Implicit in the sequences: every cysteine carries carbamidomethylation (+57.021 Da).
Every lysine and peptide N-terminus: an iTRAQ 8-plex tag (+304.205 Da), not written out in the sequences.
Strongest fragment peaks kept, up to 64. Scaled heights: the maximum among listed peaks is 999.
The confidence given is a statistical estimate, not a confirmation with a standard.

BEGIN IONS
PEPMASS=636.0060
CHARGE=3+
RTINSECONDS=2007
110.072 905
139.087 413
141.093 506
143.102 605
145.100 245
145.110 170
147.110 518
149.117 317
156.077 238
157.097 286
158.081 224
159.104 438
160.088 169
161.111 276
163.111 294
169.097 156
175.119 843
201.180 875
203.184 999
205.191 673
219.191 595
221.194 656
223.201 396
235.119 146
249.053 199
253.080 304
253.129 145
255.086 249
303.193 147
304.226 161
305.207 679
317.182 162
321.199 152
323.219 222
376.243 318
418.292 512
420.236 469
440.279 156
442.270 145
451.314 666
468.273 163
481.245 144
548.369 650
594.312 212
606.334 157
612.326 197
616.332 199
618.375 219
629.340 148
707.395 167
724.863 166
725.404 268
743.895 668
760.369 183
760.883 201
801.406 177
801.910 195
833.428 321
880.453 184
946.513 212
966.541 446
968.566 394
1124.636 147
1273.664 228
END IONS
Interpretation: DGRPTELGGCTAIVR (confidence 99%)
Formula: C72[13C]7H136N25[15N]O26S; Calculated mass: 1905.0045 Da; Mass error: -4.4 ppm; Intensity explained: 17%; Bonds covered: 8 of 14; Measured neutral mass: 1904.996 Da; Order not shown by the fragments: G2-R3, P4-E6, C10-T11, I13-V14
Ions assigned: y1 +R at 175.119; y8 at 833.428; y9 +L at 946.513; y12 +PTE at 1273.664; y14++ +GR at 743.895; b1 +D at 420.236; b3++ +GR at 317.182; b9++ at 594.312; b11++ +CT at 724.863; b12++ +A at 760.369; b3-NH3 at 616.332

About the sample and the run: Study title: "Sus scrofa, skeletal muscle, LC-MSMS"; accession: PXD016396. Material from Sus scrofa domesticus was analysed. Weaned piglets were fed a control diet (1.31% lysine), a lysine-deficient diet (0.83%), or a lysine-deficient diet followed by rescue with the control level, to test whether satellite cells and the mTORC1 pathway mediate lysine-driven muscle growth. Longissimus dorsi muscle from day 28 was analysed by 8-plex iTRAQ proteomics, with the three diet groups multiplexed in each run. The digest was prepared with trypsin. How were the spectra acquired? On Orbitrap Fusion, using HCD.